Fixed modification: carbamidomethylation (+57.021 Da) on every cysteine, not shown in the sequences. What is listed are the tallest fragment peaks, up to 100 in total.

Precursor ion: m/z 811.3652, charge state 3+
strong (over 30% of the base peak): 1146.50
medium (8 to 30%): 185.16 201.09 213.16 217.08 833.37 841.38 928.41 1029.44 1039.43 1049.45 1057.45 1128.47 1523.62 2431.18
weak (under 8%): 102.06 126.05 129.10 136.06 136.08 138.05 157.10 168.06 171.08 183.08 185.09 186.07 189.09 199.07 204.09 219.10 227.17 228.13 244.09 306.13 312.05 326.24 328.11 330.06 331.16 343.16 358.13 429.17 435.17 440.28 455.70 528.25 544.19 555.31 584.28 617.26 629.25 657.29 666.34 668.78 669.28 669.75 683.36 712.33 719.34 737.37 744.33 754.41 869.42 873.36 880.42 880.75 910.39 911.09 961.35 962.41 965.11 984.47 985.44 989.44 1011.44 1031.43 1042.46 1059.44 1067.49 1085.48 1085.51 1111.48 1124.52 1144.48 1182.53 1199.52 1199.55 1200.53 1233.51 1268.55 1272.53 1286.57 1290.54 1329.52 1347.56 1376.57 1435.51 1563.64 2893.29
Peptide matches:
#1 VLLNDQADDTGGSPSENRGAESEA, probability 0.99
PTMs: none; Calculated monoisotopic mass: 2431.0735 Da; Mass error: +0.1 ppm; Bonds covered: 19 of 23; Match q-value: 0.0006; Measured neutral mass: 2431.074 Da; Residues whose order the peaks leave open: V1-L2, R18-A20, E23-A24
Labelled peaks: 102.06 (Imm-E) | 157.10 (internal SP-CO) | 185.09 (internal SP) | 185.16 (a2+) | 189.09 (internal DT-CO) | 199.07 (internal DT-H2O) | 201.09 (y2-H2O+) | 213.16 (b2+) | 217.08 (internal DT) | 219.10 (y2+) | 227.17 (internal LL) | 228.13 (internal LN) | 244.09 (internal DQ) | 306.13 (y3+) | 326.24 (b3+) | 343.16 (internal LND) | 358.13 (internal NDQ) | 429.17 (internal NDQA) | 435.17 (y4+) | 440.28 (b4+) | 555.31 (b5+) | 617.26 (y12++) | 666.34 (b6-NH3+) | 683.36 (b6+) | 719.34 (y7+) | 737.37 (b7-NH3+) | 754.41 (b7+) | 833.37 (y8+) | 869.42 (b8+) | 962.41 (y9+) | 984.47 (b9+) | 1031.43 (y10-H2O+) | 1049.45 (y10+) | 1067.49 (b10-H2O+) | 1085.51 (b10+) | 1124.52 (b11-H2O+) | 1128.47 (y11-H2O+) | 1146.50 (y11+) | 1182.53 (b12-NH3+) | 1199.55 (b12+) | 1233.51 (y12+) | 1268.55 (b13-H2O+) | 1272.53 (y13-H2O+) | 1286.57 (b13+) | 1290.54 (y13+) | 1347.56 (y14+) | 1563.64 (y16+)

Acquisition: The material is from Mus musculus. Tissue homogenised in 6M guanidine HCl, proteins precipitated with 80% acetonitrile, HLB micro-elution SPE, reduction and alkylation; nano and normal flow LC-MS/MS on Ultimate 3000 with Q Exactive Plus, data-dependent acquisition, intact peptide search. Sample conditions: extract: 80% acetonitrile supernatant, HLB solid phase extraction, reduced and alkylated peptides. No protease digestion was performed before the peptides were measured.